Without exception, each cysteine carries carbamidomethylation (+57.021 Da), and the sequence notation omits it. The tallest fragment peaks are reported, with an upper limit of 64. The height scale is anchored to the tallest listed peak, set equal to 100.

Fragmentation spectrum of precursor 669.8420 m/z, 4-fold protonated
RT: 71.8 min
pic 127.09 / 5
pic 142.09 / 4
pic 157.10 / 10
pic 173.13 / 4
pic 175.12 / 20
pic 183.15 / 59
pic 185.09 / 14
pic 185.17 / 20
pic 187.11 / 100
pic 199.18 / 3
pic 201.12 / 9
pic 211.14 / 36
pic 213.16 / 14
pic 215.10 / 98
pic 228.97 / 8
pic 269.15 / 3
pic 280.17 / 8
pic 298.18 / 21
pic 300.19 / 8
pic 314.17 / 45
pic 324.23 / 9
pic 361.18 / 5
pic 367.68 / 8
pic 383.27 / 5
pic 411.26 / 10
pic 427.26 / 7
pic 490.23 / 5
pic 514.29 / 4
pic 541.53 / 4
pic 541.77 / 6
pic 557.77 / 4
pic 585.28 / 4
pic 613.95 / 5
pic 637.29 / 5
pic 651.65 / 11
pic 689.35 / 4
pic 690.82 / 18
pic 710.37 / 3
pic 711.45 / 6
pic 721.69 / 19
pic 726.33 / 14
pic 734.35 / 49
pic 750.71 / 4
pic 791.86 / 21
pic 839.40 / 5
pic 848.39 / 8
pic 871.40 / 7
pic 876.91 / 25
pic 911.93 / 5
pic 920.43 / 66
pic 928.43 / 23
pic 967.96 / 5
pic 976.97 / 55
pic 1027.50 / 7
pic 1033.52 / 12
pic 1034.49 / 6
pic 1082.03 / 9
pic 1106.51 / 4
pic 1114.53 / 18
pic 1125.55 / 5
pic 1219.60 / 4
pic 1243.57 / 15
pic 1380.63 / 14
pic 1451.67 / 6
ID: DVVLSPILSGIMAHESVGHPFEADR
Posterior probability: 0.99
PTMs: none
Calculated monoisotopic mass: 2675.3377 Da
Precursor mass error: +0.4 ppm
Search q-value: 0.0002
Order not fixed by the main ion series: D1-V2, G18-H19, A23-D24
Identified fragments:
pic 127.09 / 5 [none]
pic 142.09 / 4 [none]
pic 157.10 / 10 [internal VG]
pic 173.13 / 4 [internal LS-CO]
pic 175.12 / 20 [y1]
pic 183.15 / 59 [internal PI-CO]
pic 185.09 / 14 [internal SP]
pic 185.17 / 20 [internal VL-CO]
pic 187.11 / 100 [a2]
pic 199.18 / 3 [none]
pic 201.12 / 9 [internal LS]
pic 211.14 / 36 [internal PI]
pic 213.16 / 14 [internal VL]
pic 215.10 / 98 [b2]
pic 228.97 / 8 [none]
pic 269.15 / 3 [none]
pic 280.17 / 8 [internal LSP-H2O]
pic 298.18 / 21 [internal LSP]
pic 300.19 / 8 [internal VLS]
pic 314.17 / 45 [b3]
pic 324.23 / 9 [internal PIL]
pic 361.18 / 5 [y3]
pic 367.68 / 8 [y6 2+]
pic 383.27 / 5 [none]
pic 411.26 / 10 [internal LSPI]
pic 427.26 / 7 [b4]
pic 490.23 / 5 [y4]
pic 514.29 / 4 [b5]
pic 541.53 / 4 [none]
pic 541.77 / 6 [none]
pic 557.77 / 4 [y10 2+]
pic 585.28 / 4 [none]
pic 613.95 / 5 [y17 3+]
pic 637.29 / 5 [y5]
pic 651.65 / 11 [y18 3+]
pic 689.35 / 4 [y19 3+]
pic 690.82 / 18 [y12 2+]
pic 710.37 / 3 [none]
pic 711.45 / 6 [none]
pic 721.69 / 19 [y20 3+]
pic 726.33 / 14 [y13 2+]
pic 734.35 / 49 [y6]
pic 750.71 / 4 [y21 3+]
pic 791.86 / 21 [y14 2+]
pic 839.40 / 5 [none]
pic 848.39 / 8 [y15 2+]
pic 871.40 / 7 [none]
pic 876.91 / 25 [y16 2+]
pic 911.93 / 5 [none]
pic 920.43 / 66 [y17 2+]
pic 928.43 / 23 [y8]
pic 967.96 / 5 [y18-H2O 2+]
pic 976.97 / 55 [y18 2+]
pic 1027.50 / 7 [y9]
pic 1033.52 / 12 [y19 2+]
pic 1034.49 / 6 [none]
pic 1082.03 / 9 [y20 2+]
pic 1106.51 / 4 [none]
pic 1114.53 / 18 [y10]
pic 1125.55 / 5 [y21 2+]
pic 1219.60 / 4 [none]
pic 1243.57 / 15 [y11]
pic 1380.63 / 14 [y12]
pic 1451.67 / 6 [y13]

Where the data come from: Conditions of this sample: organism: Metallosphaera javensis and Candidatus Micrarchaeota ARM-1; material: whole cells; treatment: co-culture with symbiont ARM-1. For digestion, trypsin was used. How were the spectra acquired? On Orbitrap Exploris 480, using HCD.